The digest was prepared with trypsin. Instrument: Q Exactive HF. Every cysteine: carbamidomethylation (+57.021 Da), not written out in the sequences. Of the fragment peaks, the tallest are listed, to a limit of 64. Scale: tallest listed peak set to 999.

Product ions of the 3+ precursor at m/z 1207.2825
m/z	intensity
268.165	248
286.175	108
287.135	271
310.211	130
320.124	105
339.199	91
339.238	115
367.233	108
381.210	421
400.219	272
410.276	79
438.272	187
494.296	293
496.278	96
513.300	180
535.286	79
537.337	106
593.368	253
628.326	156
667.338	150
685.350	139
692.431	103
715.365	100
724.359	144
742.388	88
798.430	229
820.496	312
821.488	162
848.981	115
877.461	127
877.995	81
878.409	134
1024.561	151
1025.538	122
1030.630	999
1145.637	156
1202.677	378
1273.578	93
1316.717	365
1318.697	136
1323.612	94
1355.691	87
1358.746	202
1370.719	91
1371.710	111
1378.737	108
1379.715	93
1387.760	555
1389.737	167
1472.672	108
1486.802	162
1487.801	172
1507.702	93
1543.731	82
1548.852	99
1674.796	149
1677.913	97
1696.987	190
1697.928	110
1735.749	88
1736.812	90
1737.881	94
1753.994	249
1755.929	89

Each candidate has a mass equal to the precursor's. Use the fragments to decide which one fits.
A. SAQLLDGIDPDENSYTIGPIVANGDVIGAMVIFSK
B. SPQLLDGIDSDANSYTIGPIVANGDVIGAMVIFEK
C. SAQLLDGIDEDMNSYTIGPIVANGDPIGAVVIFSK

C: SAQLLDGIDEDMNSYTIGPIVANGDPIGAVVIFSK. Ion matches (b and y): 9 for A, 0 for B and 20 for C.

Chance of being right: 0.99
Assignments:
m/z 1030.630: y10
m/z 1387.760: y14
m/z 381.210: y3
m/z 1202.677: y12
m/z 1316.717: y13
m/z 820.496: y8
m/z 494.296: y4
m/z 400.219: b4
m/z 287.135: b3
m/z 593.368: y5
m/z 1753.994: y18
m/z 268.165: internal-IGP
m/z 798.430: b8
m/z 1696.987: y17
m/z 438.272: internal-PIGAV
m/z 513.300: b5
m/z 1487.801: y15 isotope
m/z 1486.802: y15
m/z 628.326: b6
m/z 1145.637: y11
m/z 667.338: b7-H2O
m/z 685.350: b7
m/z 310.211: internal-PIV
m/z 848.981: y17^2
m/z 1371.710: y14-NH3 isotope
m/z 367.233: internal-GPIV
m/z 537.337: internal-PIGAVV
m/z 692.431: y6
m/z 496.278: b5-NH3
m/z 1370.719: y14-NH3
m/z 339.199: internal-PIGA
m/z 1735.749: b16-H2O